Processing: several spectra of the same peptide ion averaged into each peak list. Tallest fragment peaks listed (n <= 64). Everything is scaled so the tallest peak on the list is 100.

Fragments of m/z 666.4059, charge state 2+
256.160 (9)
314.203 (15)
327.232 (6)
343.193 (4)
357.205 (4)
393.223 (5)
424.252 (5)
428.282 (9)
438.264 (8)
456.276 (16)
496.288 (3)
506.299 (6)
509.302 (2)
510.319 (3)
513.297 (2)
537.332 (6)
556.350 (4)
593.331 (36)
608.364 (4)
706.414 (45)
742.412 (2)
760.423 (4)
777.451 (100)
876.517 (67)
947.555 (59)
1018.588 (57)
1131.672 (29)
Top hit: TVLAAVAISLAFR (very strong)
Modifications: none
Chemical formula: C62H106N16O16
Monoisotopic mass: 1330.7973 Da
Bond coverage: 9 of 12
Residues the ladder does not order: T1-V2, A11-R13
Fragment annotation: LAA internal = 256.160; b3 = 314.203; y3 = 393.223; a5 = 428.282; b5-H2O = 438.264; b5 = 456.276; y4 = 506.299; b6-H2O = 537.332; y5 = 593.331; b7-H2O = 608.364; y6 = 706.414; y7-NH3 = 760.423; y7 = 777.451; y8 = 876.517; y9 = 947.555; y10 = 1018.588; y11 = 1131.672

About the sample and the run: The sample was obtained from Zea mays. Fragmentation used: CID.